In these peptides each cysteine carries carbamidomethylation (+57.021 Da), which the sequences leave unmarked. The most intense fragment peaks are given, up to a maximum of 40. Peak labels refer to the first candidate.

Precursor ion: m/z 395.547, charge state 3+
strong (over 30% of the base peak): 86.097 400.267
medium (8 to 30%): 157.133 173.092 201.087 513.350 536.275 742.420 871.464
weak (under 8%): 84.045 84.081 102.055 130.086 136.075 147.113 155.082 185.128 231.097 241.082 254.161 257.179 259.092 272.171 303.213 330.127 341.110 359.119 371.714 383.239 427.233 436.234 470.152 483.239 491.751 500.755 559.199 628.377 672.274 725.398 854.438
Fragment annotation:
147.113 → y1
303.213 → y2
400.267 → y3
513.350 → y4
257.179 → y4++
628.377 → y5
742.420 → y6
371.714 → y6++
871.464 → y7
436.234 → y7++
500.755 → y8++
536.275 → y9++
185.128 → b2
130.086 → y1-NH3
383.239 → y3-NH3
725.398 → y6-NH3
854.438 → y7-NH3
427.233 → y7-H2O++
491.751 → y8-H2O++
157.133 → a2
173.092 → int. AE-CO
201.087 → int. AE
231.097 → int. EE-CO
241.082 → int. EE-H2O
254.161 → int. PR
259.092 → int. EE
330.127 → int. AEE
341.110 → int. END-H2O
359.119 → int. END
84.045 → imm(E-H2O)
84.081 → imm(K-NH3)
86.097 → imm(L/I)
102.055 → imm(E)
Top hit: IAEENDIPRK
Match probability: 0.99
Molecular formula: C50H85N15O18
Matched intensity: 92%

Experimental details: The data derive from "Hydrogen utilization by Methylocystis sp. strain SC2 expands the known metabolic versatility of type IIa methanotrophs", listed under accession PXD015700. The origin of the sample is Methylocystis hydrogenophila. The sample: strain: SC2; material: cells. Enzymatic digestion was performed using trypsin. The instrument was Q Exactive.